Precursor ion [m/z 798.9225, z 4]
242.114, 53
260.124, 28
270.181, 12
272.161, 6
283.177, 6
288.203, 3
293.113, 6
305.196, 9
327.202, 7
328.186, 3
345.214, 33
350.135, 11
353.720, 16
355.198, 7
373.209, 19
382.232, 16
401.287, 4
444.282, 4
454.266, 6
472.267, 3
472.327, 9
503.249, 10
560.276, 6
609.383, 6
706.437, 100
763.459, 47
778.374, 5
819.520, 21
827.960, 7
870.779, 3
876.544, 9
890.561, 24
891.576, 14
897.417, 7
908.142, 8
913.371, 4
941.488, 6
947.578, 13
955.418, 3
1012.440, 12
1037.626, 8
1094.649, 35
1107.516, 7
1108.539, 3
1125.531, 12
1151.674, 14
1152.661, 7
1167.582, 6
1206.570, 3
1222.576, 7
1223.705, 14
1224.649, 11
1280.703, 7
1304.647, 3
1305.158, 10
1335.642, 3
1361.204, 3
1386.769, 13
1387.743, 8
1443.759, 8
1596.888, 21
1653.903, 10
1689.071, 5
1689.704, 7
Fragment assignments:
y2 288.20
y3 401.29
y4 472.33
y5 609.38
y5++ 305.20
y6 706.44
y6++ 353.72
y7 819.52
y8 890.56
y9 1037.63
y10 1094.65
y11 1223.71
y12 1386.77
y14 1596.89
y24++ 1304.65
b3 260.12
b4 373.21
y6-NH3++ 345.21
b3-H2O 242.11
b4-H2O 355.20
b5-H2O 454.27
internal GIV 270.18
internal TGI 272.16
internal YE 293.11
internal VLD 328.19
internal YEG 350.14
internal PIYE 503.25
internal PIYEG 560.28
y24++ isotope 1305.16
Sequences that fit:
1. TTGIVLDSGDGVSH[+57.0215]TVPIYEGFALPHAILR [0.60]
2. TTGIVLD[+57.0215]SGDGVSHTVPIYEGFALPHAILR [0.05]

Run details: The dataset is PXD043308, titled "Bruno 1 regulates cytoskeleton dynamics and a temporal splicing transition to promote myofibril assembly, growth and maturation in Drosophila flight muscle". The biological source of the sample is Drosophila melanogaster. Experimental condition: material: flight muscle. Digest: trypsin. Fragmentation: HCD; instrument: Q Exactive HF.